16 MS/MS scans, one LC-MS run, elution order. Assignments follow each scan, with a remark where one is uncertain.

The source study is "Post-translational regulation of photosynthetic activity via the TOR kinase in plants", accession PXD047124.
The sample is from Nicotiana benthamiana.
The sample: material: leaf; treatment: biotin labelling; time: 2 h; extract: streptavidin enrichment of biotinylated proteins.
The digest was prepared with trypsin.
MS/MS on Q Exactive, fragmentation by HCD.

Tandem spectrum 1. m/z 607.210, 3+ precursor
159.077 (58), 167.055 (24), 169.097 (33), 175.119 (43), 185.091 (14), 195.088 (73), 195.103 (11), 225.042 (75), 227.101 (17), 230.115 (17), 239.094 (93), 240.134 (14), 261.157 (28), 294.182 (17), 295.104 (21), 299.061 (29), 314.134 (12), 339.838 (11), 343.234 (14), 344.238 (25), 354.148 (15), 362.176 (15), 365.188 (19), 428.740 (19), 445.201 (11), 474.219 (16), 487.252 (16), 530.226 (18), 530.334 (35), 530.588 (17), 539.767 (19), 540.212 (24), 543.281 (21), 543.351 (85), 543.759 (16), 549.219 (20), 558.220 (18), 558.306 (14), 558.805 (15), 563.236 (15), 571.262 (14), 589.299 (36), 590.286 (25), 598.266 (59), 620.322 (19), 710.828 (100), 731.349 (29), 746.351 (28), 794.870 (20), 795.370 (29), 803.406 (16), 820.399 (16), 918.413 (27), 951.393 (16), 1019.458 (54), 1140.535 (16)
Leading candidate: unassigned

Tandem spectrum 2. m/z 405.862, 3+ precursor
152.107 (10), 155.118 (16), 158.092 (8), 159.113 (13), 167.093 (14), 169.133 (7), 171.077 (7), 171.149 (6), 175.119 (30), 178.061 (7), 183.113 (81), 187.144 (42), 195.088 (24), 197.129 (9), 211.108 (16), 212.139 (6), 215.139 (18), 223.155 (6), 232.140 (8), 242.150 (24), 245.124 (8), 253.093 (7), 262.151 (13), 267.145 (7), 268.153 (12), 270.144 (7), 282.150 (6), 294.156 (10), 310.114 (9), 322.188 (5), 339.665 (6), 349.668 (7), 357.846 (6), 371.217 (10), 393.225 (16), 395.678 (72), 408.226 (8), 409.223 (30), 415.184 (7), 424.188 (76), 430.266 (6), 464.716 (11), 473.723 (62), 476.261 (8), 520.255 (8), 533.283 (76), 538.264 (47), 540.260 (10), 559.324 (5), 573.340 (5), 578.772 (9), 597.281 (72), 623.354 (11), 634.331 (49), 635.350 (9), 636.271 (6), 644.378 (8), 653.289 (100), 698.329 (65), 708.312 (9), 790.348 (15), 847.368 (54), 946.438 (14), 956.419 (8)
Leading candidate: MKVGEMSMFR
Conf.: weak
Ions assigned: [(653.289, "y5-H2O"), (175.119, "y1"), (540.260, "y4"), (158.092, "y1-NH3"), (956.419, "y8"), (322.188, "y2")]

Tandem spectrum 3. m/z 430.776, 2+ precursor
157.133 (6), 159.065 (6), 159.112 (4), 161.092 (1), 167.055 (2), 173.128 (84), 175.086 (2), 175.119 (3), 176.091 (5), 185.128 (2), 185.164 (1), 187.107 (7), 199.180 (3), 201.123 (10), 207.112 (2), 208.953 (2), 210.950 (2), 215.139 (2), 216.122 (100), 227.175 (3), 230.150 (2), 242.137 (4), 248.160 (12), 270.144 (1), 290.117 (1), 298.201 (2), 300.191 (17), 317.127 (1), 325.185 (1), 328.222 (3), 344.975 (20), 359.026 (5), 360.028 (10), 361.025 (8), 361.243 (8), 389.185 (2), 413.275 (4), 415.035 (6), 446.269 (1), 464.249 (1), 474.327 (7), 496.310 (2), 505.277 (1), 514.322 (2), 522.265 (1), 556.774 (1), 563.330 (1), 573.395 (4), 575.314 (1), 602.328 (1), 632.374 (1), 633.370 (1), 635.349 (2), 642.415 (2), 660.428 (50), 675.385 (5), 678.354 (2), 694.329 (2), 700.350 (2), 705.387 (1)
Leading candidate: SISVLLTK
Conf.: strong
Ions assigned: [(173.128, "a2"), (660.428, "y6"), (300.191, "int. ISV"), (248.160, "y2"), (201.123, "b2"), (361.243, "y3"), (474.327, "y4"), (187.107, "int. SV"), (573.395, "y5"), (413.275, "int. ISVL"), (159.112, "int. SV-CO"), (199.180, "int. LL-CO"), (227.175, "int. LL"), (328.222, "int. LLT"), (642.415, "y6-H2O"), (230.150, "y2-H2O"), (215.139, "int. LT"), (270.144, "b3-H2O")]

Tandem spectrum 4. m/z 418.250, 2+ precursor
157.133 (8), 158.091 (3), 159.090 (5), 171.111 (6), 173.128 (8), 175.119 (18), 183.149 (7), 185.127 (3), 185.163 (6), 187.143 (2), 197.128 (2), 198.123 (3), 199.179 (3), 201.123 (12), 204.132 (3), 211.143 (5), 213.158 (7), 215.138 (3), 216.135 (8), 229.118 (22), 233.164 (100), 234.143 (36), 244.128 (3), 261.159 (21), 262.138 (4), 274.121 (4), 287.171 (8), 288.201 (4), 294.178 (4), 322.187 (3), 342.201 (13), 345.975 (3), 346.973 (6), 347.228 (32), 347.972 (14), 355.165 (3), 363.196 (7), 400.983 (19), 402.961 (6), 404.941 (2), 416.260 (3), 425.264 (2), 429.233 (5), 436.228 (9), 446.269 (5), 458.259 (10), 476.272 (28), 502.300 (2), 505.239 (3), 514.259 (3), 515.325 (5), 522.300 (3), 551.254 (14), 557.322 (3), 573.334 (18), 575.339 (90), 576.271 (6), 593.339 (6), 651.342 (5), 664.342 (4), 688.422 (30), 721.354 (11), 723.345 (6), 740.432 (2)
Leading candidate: FLVELSK
Conf.: strong
Ions assigned: [(233.164, "a2"), (575.339, "y5"), (234.143, "y2"), (347.228, "y3"), (688.422, "y6"), (476.272, "y4"), (229.118, "int. VE"), (261.159, "b2"), (342.201, "int. LVE"), (201.123, "int. LS"), (458.259, "y4-H2O"), (173.128, "int. LS-CO"), (216.135, "y2-H2O"), (213.158, "int. LV"), (185.163, "int. LV-CO"), (429.233, "int. VELS"), (557.322, "y5-H2O")]

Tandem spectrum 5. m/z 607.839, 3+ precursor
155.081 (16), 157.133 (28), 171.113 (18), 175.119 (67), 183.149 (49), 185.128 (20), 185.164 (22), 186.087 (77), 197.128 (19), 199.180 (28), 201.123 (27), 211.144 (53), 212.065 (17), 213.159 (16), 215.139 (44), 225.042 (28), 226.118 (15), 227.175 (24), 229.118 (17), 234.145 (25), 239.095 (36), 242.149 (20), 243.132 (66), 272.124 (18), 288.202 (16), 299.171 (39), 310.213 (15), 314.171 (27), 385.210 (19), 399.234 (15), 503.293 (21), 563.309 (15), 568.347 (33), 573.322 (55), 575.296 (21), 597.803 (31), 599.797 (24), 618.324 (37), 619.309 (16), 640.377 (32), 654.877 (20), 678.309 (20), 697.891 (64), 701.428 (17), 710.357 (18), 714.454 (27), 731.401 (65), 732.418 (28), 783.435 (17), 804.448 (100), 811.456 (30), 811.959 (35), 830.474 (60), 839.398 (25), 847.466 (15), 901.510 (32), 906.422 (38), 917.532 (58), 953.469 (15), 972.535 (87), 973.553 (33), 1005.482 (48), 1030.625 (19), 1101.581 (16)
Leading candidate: unknown

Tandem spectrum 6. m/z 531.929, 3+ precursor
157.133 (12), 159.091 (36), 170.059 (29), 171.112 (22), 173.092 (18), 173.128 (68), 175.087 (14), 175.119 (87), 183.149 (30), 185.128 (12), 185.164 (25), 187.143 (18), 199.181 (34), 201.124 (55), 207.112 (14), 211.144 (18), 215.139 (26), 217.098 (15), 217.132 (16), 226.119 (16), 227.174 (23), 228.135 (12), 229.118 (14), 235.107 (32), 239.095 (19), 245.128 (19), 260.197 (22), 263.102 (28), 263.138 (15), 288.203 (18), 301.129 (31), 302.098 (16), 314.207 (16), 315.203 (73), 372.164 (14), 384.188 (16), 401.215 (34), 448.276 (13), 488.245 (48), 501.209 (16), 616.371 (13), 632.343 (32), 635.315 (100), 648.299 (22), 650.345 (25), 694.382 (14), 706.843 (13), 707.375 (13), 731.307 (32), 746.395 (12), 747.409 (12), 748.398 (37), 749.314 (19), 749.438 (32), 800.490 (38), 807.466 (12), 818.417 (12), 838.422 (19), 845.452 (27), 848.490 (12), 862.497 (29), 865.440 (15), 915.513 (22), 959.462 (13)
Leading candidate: YHAEFTPLFSPER
Conf.: very strong
Ions assigned: [(635.315, "y5"), (175.119, "y1"), (488.245, "y4"), (748.398, "y6"), (401.215, "y3"), (731.307, "b6-H2O"), (301.129, "b2"), (845.452, "y7"), (384.188, "y3-NH3"), (501.209, "b4"), (372.164, "b3"), (959.462, "b8")]

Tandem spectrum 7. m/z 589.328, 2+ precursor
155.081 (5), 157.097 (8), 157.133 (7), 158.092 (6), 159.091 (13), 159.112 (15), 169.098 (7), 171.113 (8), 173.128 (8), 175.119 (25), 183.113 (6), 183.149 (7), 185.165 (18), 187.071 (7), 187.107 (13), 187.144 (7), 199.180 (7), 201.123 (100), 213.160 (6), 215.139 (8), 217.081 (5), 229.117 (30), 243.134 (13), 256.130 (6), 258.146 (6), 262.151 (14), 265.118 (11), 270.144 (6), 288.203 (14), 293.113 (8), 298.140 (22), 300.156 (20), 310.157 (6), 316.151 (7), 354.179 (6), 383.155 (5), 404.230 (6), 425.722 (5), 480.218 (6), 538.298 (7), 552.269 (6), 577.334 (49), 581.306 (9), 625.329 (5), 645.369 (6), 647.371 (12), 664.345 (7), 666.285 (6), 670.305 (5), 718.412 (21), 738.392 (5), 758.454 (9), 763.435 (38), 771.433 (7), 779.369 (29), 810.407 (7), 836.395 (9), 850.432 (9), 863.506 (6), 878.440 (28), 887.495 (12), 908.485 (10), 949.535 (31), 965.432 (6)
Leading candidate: DISVSVPFSVK
Conf.: weak
Ions assigned: [(201.123, "a2"), (577.334, "y5"), (763.435, "y7"), (949.535, "y9"), (229.117, "b2"), (298.140, "b3-H2O"), (316.151, "b3")]

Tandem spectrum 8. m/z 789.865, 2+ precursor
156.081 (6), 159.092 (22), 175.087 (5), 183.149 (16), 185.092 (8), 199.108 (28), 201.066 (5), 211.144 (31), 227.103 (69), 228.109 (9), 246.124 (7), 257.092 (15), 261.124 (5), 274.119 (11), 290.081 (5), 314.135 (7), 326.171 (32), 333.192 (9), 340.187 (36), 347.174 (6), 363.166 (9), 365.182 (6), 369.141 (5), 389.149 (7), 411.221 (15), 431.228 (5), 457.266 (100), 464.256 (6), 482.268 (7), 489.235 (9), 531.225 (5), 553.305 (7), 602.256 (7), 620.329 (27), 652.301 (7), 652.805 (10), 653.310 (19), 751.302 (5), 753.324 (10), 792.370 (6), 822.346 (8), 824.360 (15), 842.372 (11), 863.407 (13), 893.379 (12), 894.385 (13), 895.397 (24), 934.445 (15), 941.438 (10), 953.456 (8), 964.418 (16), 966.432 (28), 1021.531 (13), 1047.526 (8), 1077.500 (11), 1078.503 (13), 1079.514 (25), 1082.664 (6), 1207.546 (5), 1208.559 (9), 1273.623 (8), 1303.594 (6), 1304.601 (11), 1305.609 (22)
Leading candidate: unknown

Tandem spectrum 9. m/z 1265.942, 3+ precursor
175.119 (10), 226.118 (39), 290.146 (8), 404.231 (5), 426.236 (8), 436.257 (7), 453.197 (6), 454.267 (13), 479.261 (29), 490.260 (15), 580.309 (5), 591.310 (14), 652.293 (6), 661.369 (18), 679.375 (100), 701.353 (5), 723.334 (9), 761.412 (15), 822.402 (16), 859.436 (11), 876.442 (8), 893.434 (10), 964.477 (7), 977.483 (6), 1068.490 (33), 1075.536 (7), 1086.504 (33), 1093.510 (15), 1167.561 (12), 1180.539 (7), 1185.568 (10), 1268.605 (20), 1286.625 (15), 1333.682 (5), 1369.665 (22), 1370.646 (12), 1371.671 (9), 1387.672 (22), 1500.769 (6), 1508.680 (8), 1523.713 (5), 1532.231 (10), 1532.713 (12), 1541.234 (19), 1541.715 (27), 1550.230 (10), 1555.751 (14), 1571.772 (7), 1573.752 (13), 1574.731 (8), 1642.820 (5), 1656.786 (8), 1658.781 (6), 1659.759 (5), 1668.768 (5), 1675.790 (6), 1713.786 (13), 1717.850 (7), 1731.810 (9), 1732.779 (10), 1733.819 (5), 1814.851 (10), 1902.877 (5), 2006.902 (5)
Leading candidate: not identified

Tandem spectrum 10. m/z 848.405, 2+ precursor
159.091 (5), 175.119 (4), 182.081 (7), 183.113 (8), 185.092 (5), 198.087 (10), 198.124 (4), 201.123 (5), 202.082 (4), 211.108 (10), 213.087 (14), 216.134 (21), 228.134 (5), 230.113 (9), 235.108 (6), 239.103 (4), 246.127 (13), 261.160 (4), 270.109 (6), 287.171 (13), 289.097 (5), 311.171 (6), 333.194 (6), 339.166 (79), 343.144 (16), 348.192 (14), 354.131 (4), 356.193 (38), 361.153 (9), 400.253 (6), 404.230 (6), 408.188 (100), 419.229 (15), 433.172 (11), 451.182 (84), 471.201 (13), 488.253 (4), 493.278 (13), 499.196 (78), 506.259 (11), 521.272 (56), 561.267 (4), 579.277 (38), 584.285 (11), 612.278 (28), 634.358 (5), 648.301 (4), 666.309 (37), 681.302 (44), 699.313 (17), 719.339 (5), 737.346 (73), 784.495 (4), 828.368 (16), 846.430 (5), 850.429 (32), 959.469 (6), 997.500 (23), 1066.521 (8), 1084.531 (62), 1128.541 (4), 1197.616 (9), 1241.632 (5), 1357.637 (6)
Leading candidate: no confident match

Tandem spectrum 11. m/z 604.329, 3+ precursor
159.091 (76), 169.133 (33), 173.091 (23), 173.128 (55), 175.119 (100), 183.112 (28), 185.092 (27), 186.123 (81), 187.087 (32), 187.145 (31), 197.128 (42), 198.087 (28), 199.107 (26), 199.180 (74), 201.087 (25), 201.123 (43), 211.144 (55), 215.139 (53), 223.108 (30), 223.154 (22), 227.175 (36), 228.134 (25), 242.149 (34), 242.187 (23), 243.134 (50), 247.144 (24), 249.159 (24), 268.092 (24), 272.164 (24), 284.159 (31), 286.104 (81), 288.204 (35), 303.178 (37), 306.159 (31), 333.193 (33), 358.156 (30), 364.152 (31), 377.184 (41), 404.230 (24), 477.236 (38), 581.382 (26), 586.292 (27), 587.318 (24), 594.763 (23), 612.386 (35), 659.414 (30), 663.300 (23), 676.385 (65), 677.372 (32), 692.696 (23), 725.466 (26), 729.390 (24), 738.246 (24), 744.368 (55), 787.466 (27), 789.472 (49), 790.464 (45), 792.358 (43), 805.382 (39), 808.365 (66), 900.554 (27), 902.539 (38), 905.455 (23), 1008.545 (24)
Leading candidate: none found

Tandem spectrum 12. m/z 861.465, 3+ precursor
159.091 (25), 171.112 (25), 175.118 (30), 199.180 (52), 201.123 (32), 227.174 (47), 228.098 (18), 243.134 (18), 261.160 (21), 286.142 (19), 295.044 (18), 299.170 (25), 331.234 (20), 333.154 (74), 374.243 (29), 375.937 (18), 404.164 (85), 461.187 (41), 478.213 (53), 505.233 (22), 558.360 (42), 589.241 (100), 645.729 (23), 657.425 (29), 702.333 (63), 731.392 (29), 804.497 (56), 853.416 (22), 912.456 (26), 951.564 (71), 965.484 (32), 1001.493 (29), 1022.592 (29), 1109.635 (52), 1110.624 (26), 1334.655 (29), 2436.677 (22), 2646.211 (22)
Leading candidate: ILFLDEPTTGLDSASAFFVVQALK
Conf.: strong
Ions assigned: [(951.564, "y8"), (804.497, "y7"), (1109.635, "y10"), (199.180, "a2"), (227.174, "b2"), (558.360, "y5"), (657.425, "y6"), (374.243, "b3"), (731.392, "b6"), (1022.592, "y9"), (299.170, "int. VQA"), (331.234, "y3"), (286.142, "int. GLD")]

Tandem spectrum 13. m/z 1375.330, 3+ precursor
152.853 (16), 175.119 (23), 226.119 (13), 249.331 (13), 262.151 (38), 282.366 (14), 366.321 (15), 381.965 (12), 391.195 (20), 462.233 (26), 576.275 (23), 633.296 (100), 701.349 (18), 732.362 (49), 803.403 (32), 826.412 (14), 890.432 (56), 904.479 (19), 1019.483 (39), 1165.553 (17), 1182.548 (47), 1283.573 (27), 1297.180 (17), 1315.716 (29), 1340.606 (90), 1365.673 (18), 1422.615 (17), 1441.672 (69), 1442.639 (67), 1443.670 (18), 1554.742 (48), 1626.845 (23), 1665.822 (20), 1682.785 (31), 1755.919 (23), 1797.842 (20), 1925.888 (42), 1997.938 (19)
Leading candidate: no reliable match

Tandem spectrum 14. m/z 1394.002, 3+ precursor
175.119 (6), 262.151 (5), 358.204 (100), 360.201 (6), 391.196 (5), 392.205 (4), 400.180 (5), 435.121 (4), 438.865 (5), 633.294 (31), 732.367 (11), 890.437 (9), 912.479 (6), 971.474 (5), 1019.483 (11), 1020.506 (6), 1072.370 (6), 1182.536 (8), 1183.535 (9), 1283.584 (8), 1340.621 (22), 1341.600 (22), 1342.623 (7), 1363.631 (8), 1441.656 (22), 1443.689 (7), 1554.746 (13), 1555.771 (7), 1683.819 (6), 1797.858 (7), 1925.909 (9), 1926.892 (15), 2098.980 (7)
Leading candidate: unidentified

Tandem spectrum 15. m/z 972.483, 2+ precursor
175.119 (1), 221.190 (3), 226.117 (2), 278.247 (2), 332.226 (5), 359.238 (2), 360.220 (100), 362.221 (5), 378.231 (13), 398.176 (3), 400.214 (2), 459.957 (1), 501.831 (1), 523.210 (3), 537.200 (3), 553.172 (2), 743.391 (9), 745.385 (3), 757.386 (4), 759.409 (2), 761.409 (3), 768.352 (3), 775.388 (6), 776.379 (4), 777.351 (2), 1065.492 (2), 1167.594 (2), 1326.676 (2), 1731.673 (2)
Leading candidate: unidentified

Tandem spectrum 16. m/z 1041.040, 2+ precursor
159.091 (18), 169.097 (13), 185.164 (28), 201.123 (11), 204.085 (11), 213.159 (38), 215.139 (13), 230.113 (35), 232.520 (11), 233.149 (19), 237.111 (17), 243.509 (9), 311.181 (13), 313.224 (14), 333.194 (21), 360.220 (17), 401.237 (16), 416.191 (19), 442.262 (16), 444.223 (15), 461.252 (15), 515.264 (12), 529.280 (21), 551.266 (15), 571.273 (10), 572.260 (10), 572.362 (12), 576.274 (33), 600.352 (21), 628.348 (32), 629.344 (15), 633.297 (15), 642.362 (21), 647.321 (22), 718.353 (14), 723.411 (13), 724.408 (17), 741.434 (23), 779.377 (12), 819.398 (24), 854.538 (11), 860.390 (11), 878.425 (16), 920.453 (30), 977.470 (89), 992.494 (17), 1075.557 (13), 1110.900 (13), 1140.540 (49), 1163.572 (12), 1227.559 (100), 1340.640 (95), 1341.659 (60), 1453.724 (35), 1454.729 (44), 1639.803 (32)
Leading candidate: no confident match